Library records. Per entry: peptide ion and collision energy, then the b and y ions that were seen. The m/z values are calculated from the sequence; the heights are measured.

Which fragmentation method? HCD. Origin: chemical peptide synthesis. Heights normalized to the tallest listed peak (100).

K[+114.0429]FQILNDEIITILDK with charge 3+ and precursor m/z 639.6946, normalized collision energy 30
mz: 702.440 height: 100 id: y6
mz: 589.356 height: 59 id: y5
mz: 631.356 height: 55 id: b4
mz: 815.524 height: 45 id: y7
mz: 744.440 height: 31 id: b5
mz: 1102.553 height: 29 id: b8
mz: 375.224 height: 22 id: y3
mz: 518.272 height: 22 id: b3
mz: 488.308 height: 17 id: y4
mz: 262.140 height: 15 id: y2
mz: 944.566 height: 14 id: y8
mz: 1059.593 height: 13 id: y9
mz: 1173.636 height: 13 id: y10
mz: 487.259 height: 10 id: b7^2
mz: 973.510 height: 10 id: b7
mz: 390.214 height: 8 id: b2
mz: 1215.637 height: 8 id: b9
mz: 551.780 height: 7 id: b8^2
mz: 858.483 height: 7 id: b6
mz: 147.113 height: 5 id: y1
mz: 351.723 height: 4 id: y6^2
mz: 372.724 height: 3 id: b5^2
mz: 408.265 height: 2 id: y7^2
mz: 429.745 height: 2 id: b6^2
mz: 715.388 height: 2 id: b11^2
mz: 316.182 height: 1 id: b4^2
mz: 587.322 height: 1 id: y10^2
mz: 608.322 height: 1 id: b9^2
mz: 700.406 height: 1 id: y12^2
mz: 1286.720 height: 1 id: y11

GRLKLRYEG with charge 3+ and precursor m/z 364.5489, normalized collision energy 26
mz: 637.330 height: 100 id: y5
mz: 508.804 height: 99 id: b8^2
mz: 214.130 height: 63 id: b2
mz: 524.246 height: 59 id: y4
mz: 362.751 height: 50 id: b6^2
mz: 455.309 height: 48 id: b4
mz: 327.214 height: 46 id: b3
mz: 444.282 height: 31 id: b7^2
mz: 284.700 height: 22 id: b5^2
mz: 517.809 height: 12 id: y8^2
mz: 228.158 height: 9 id: b4^2
mz: 439.758 height: 8 id: y7^2

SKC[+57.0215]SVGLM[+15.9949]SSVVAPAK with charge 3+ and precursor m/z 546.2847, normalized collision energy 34
mz: 315.203 height: 100 id: y3
mz: 485.308 height: 45 id: y5
mz: 386.240 height: 42 id: y4
mz: 758.441 height: 41 id: y8
mz: 732.371 height: 32 id: b7
mz: 147.113 height: 28 id: y1
mz: 584.377 height: 27 id: y6
mz: 619.287 height: 20 id: b6
mz: 671.409 height: 19 id: y7
mz: 216.134 height: 13 id: b2
mz: 218.150 height: 10 id: y2
mz: 905.476 height: 10 id: y9
mz: 562.265 height: 9 id: b5
mz: 376.165 height: 6 id: b3
mz: 453.242 height: 5 id: y9^2
mz: 366.689 height: 4 id: b7^2
mz: 440.207 height: 4 id: b8^2
mz: 463.197 height: 4 id: b4
mz: 879.406 height: 4 id: b8
mz: 661.826 height: 2 id: b13^2
mz: 1053.470 height: 2 id: b10

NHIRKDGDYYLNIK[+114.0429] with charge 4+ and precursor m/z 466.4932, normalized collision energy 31
mz: 631.799 height: 100 id: b10^2
mz: 261.156 height: 87 id: y1
mz: 550.275 height: 62 id: y8^2
mz: 374.240 height: 33 id: y2
mz: 252.109 height: 29 id: b2
mz: 688.341 height: 23 id: b11^2
mz: 745.363 height: 18 id: b12^2
mz: 468.736 height: 11 id: b8^2
mz: 488.283 height: 9 id: y3
mz: 365.193 height: 7 id: b3
mz: 936.465 height: 5 id: b8
mz: 459.230 height: 3 id: b11^3
mz: 521.294 height: 3 id: b4
mz: 244.645 height: 2 id: y3^2
mz: 367.181 height: 2 id: b9^3
mz: 382.712 height: 2 id: b6^2
mz: 583.641 height: 2 id: y13^3
mz: 601.367 height: 2 id: y4
mz: 1099.528 height: 2 id: b9

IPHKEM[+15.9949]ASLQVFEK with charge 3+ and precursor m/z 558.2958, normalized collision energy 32
mz: 731.872 height: 100 id: y12^2
mz: 780.398 height: 90 id: y13^2
mz: 650.351 height: 57 id: y5
mz: 147.113 height: 47 id: y1
mz: 423.224 height: 43 id: y3
mz: 663.342 height: 33 id: y11^2
mz: 522.292 height: 30 id: y4
mz: 763.435 height: 27 id: y6
mz: 850.467 height: 27 id: y7
mz: 276.155 height: 23 id: y2
mz: 211.144 height: 20 id: b2
mz: 921.504 height: 17 id: y8
mz: 455.726 height: 7 id: b8^2
mz: 625.832 height: 7 id: b11^2
mz: 1197.582 height: 7 id: y10
mz: 576.298 height: 3 id: b10^2
mz: 910.445 height: 3 id: b8
mz: 1325.677 height: 3 id: y11

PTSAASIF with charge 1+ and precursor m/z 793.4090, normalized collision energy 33
mz: 357.177 height: 100 id: b4
mz: 286.140 height: 64 id: b3
mz: 428.214 height: 61 id: b5
mz: 199.108 height: 56 id: b2
mz: 515.246 height: 56 id: b6
mz: 166.086 height: 25 id: y1

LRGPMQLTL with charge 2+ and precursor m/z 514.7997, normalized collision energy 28
mz: 796.450 height: 100 id: b7
mz: 683.366 height: 90 id: b6
mz: 233.150 height: 89 id: y2
mz: 449.252 height: 64 id: b8^2
mz: 342.187 height: 32 id: b6^2
mz: 398.729 height: 29 id: b7^2
mz: 555.307 height: 23 id: b5
mz: 132.102 height: 22 id: y1
mz: 897.497 height: 22 id: b8
mz: 270.192 height: 7 id: b2
mz: 346.234 height: 4 id: y3
mz: 278.157 height: 2 id: b5^2
mz: 474.292 height: 2 id: y4
mz: 759.407 height: 2 id: y7
mz: 915.508 height: 2 id: y8

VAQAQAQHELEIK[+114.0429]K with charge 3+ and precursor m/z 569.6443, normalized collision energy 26
mz: 704.881 height: 100 id: y11^2
mz: 768.910 height: 90 id: y12^2
mz: 804.429 height: 82 id: y13^2
mz: 171.113 height: 37 id: b2
mz: 569.304 height: 29 id: b6
mz: 605.333 height: 24 id: y9^2
mz: 669.362 height: 22 id: y10^2
mz: 569.814 height: 18 id: y8^2
mz: 299.171 height: 16 id: b3
mz: 505.785 height: 9 id: y7^2
mz: 370.208 height: 5 id: b4
mz: 389.251 height: 5 id: y2
mz: 498.267 height: 5 id: b5
mz: 744.461 height: 5 id: y5
mz: 502.335 height: 4 id: y3